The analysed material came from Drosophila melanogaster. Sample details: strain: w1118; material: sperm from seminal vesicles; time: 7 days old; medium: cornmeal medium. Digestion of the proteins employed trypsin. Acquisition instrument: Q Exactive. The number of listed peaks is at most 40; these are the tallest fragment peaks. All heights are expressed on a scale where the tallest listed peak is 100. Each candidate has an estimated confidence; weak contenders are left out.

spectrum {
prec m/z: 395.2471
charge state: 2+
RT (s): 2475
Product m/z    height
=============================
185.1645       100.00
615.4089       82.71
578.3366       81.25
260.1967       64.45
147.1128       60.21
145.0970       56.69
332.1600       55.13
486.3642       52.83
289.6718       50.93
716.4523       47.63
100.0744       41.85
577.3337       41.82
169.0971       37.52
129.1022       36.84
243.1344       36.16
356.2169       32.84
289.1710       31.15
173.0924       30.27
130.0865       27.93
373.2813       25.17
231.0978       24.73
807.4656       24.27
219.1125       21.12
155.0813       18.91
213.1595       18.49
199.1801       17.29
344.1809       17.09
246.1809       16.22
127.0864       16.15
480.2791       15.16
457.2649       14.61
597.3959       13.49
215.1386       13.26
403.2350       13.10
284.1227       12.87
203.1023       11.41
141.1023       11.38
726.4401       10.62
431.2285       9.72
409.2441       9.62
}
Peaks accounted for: {"y1-H2O": 129.1022, "y1-NH3": 130.0865, "y1": 147.1128, "a2": 185.1645, "b2": 213.1595, "y2": 246.1809, "y5++": 289.1710, "int(PAY)": 332.1600, "y3": 409.2441, "int(VPAY)": 431.2285, "y4": 480.2791, "y5": 577.3337}
Peptide call: LVPAYVK - secure, 99%
PTMs: none; Elemental formula: C39H64N8O9; Calculated mass: 788.4796 Da; Mass error: +0.0 ppm; Bonds covered: 5 of 6; Observed mass: 788.480 Da; Order not fixed by the main ion series: L1-V2